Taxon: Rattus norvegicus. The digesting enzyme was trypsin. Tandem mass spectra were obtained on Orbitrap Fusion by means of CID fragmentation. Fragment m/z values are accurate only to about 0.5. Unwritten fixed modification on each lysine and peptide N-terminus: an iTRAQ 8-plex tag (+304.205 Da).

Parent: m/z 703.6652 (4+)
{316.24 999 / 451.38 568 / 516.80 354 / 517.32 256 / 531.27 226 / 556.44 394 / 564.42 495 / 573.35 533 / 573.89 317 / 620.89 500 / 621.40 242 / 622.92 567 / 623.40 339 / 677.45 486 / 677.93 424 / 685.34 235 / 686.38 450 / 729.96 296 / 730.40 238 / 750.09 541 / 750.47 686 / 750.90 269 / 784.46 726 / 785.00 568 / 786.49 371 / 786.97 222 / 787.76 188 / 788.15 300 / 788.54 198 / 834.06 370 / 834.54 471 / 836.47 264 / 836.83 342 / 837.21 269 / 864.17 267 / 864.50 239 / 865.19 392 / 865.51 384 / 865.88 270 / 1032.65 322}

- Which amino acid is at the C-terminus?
  K = lysine.

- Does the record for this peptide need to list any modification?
  Nope.

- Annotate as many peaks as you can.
  y1: 451.38
y2: 564.42
y8(2+): 784.46
y9(2+): 834.06
b7: 1032.65
b8(2+): 573.35
b9(2+): 622.92
b11(2+): 729.96
b12(2+): 786.49
y9(3+) or y4(2+): 556.44

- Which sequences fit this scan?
    DLADELALVDVIEDKLK | near certain

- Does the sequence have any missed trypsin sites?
  After K15; 1 in total.